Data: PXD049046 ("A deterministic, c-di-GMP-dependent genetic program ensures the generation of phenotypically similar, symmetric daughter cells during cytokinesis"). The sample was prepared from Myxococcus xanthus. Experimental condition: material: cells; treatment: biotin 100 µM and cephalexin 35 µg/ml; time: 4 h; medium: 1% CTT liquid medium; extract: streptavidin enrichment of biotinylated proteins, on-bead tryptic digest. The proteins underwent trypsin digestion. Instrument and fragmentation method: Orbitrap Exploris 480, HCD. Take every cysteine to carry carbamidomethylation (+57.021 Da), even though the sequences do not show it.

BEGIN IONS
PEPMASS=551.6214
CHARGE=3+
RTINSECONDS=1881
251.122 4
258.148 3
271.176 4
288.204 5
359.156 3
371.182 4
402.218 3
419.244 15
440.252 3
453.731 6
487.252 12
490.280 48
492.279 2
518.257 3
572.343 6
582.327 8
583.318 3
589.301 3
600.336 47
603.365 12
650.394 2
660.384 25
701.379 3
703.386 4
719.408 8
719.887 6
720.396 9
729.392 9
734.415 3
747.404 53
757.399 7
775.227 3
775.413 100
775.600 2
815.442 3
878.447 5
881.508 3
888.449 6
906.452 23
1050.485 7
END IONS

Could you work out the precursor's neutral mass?
Mass (neutral) 1651.842 Da, computed as (m/z − 1.00728) × 3.

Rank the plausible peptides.
KTEGALFMN(+0.98)GLAMLR - 0.99

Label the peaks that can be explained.
271.176 = y2-17 | 288.204 = y2 | 359.156 = internal-TEGA | 402.218 = y3-17 | 419.244 = y3 | 453.731 = y8^2 | 487.252 = b5 | 490.280 = y4 | 572.343 = a6 | 582.327 = b6-18 | 600.336 = b6 | 603.365 = y5 | 660.384 = y6 | 719.408 = a7 | 729.392 = b7-18 | 747.404 = b7 | 775.413 = y7 | 878.447 = b8 | 906.452 = y8 | 1050.485 = b10

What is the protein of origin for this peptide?
Uncharacterized protein (MXAN_7136, Q1CWH4), residues 218 to 232.

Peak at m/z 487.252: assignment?
The ion at m/z 487.252 is b5, corresponding to the first 5 residues (KTEGA), charge 1+.